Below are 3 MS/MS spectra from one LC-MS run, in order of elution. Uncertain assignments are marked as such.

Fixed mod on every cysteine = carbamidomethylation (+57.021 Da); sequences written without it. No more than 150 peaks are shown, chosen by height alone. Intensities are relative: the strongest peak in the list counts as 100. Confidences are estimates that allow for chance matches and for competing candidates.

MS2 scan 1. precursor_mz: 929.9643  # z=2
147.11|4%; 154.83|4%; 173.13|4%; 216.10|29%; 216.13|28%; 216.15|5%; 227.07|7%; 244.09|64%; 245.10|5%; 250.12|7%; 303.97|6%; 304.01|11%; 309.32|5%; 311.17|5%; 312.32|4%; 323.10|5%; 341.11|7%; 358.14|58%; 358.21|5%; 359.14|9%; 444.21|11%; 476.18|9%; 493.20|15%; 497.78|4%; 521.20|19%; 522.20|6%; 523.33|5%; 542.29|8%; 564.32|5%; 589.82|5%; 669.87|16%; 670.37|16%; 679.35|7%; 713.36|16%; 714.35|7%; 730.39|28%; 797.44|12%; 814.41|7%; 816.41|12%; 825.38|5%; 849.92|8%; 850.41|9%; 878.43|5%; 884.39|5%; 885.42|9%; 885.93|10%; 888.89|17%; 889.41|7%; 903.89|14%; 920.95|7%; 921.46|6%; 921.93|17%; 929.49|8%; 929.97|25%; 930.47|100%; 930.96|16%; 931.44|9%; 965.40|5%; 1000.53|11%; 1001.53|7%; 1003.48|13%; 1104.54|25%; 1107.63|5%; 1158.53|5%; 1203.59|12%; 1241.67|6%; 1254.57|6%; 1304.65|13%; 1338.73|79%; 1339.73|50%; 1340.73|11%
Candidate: no confident match

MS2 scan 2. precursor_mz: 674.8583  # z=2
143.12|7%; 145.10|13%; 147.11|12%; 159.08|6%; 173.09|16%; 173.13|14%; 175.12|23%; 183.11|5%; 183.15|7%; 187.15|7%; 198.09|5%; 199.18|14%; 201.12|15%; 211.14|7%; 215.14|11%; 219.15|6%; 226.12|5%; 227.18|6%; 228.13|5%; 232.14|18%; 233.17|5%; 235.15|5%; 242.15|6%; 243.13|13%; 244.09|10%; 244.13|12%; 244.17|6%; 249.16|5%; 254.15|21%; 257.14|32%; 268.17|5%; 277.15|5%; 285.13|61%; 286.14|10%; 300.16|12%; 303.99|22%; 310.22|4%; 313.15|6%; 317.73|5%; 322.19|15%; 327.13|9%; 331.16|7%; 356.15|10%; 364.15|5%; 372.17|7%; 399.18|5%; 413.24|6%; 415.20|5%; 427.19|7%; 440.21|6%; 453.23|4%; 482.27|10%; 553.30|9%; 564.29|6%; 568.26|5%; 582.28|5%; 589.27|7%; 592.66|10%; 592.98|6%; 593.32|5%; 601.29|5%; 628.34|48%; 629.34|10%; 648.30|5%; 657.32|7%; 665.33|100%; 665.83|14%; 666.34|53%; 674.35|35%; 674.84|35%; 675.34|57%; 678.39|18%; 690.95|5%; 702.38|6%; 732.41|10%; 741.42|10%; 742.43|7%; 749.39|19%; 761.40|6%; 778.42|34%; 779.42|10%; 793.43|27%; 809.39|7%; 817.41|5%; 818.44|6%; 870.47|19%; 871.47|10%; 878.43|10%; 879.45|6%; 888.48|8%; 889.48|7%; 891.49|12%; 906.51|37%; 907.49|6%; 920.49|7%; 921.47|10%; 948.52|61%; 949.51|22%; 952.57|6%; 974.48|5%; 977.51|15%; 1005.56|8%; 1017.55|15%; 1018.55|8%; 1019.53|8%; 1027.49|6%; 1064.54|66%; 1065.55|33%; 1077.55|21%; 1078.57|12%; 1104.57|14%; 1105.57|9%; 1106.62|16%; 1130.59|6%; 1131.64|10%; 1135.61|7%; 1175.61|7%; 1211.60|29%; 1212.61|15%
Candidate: ASLEGLLPYTER
P(correct): 98%
Annotation: y5 = 665.33; y8 = 948.52; precursor-NH3^2 = 666.34; y6 = 778.42; y1 = 175.12; y8 isotope = 949.51; y9 = 1077.55; b3-H2O = 254.15; y7 = 891.49; internal-LEG = 300.16; y6 isotope = 779.42; b6-H2O = 553.30; b5-H2O = 440.21; a3 = 244.17; internal-LEGL = 413.24; b2 = 159.08; y5-NH3 = 648.30
Apparently also in the isolation window: TAASFELPALDGR/2 at m/z 674.35, with b2 = 173.09; y2 = 232.14; b3 = 244.13; b4 = 331.16; y6 = 628.34; y7 = 741.42; b8 = 817.41; y8 = 870.47; y10 = 1104.57; y11 = 1175.61

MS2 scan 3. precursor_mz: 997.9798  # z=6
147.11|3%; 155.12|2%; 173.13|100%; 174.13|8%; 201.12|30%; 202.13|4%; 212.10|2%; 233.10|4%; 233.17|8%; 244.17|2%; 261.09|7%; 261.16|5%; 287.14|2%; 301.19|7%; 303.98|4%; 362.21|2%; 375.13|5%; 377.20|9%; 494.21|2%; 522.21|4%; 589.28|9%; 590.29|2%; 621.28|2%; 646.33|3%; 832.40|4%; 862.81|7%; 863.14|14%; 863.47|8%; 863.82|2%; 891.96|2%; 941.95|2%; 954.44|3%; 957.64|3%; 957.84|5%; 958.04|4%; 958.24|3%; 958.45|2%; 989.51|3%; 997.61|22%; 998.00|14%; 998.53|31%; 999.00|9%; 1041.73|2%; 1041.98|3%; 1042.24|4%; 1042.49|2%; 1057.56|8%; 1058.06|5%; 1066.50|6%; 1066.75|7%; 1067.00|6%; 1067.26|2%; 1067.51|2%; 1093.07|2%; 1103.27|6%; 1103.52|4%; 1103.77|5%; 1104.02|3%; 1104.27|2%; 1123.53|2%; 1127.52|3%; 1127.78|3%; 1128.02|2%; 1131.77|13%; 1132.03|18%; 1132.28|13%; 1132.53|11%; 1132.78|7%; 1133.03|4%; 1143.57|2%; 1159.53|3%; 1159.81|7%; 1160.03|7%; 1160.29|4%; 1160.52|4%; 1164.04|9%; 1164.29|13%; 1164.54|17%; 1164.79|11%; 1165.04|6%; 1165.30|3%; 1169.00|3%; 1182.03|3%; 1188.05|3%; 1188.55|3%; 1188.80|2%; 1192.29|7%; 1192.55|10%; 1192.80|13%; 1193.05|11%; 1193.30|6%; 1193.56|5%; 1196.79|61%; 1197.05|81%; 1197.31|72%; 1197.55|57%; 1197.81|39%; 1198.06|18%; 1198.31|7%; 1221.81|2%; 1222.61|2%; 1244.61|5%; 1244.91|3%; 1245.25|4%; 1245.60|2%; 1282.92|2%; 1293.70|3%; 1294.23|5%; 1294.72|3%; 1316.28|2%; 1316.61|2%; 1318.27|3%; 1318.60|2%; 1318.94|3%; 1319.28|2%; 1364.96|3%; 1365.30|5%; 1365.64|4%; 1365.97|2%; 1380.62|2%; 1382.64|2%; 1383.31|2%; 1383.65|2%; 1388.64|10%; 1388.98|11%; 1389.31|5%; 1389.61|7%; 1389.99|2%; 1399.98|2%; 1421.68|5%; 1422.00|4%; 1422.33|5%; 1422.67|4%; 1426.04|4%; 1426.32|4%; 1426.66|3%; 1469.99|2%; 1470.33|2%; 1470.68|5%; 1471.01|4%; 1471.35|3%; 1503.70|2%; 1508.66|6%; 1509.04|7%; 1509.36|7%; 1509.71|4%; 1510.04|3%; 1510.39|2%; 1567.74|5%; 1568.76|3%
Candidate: none found

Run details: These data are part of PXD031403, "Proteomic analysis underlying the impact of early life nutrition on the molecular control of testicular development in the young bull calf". Biological source: Bos taurus. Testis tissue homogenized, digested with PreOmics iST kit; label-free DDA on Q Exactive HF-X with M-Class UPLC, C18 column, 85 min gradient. Enzymatic digestion was performed using trypsin. MS/MS fragmentation: HCD.